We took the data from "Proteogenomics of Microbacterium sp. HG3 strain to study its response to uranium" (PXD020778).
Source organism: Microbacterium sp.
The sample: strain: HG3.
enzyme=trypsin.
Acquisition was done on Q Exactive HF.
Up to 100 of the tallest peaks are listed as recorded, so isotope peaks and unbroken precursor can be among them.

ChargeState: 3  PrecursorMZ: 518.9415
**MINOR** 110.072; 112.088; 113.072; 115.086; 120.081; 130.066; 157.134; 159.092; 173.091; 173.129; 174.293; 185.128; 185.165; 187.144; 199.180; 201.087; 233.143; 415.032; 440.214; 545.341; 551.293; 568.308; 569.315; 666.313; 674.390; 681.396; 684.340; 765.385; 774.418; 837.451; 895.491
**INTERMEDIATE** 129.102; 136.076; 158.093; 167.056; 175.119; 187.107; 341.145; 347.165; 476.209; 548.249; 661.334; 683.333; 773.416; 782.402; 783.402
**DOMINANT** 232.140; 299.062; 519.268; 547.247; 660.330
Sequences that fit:
- DVKPENVLLAEDGR [very strong]
Calculated monoisotopic mass: 1553.8049 Da
Backbone bonds with an ion: 8 of 13
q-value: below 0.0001
Ion assignments: imm. R-NH3 = 112.088 | internal LA-CO = 157.134 | y1-NH3 = 158.093 | internal AE-CO = 173.091 | y1 = 175.119 | internal LA = 185.128 | a2 = 187.107 | internal AE = 201.087 | y2 = 232.140 | y2 M+1 = 233.143 | internal PEN = 341.145 | y3 = 347.165 | internal PENV = 440.214 | y4 = 476.209 | y5 = 547.247 | y5 M+1 = 548.249 | y6 = 660.330 | y6 M+1 = 661.334 | b6-NH3 = 666.313 | b6 = 683.333 | b6 M+1 = 684.340 | y7 = 773.416 | y7 M+1 = 774.418 | b7 = 782.402 | b7 M+1 = 783.402 | b8 = 895.491